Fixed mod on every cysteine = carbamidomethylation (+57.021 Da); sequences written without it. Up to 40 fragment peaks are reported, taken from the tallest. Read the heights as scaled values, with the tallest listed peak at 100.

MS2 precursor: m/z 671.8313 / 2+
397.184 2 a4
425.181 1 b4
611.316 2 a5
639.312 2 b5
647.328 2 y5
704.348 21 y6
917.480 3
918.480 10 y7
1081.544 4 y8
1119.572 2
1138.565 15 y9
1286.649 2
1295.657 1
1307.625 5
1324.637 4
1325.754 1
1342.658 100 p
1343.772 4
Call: GFGYK[hydroxyisobutyryl]GSTFHR (prob. 0.90)
PTMs: hydroxyisobutyrylation on K5 | Mass error: +1.1 ppm | Intensity explained: 88% | Observed mass: 1341.648 Da

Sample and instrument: Sample origin: Mus musculus. The sample: material: kidney. The digesting enzyme was trypsin. Instrument = timsTOF Pro. Fragment peaks have been charge-reduced to 1+ wherever their charge could be determined.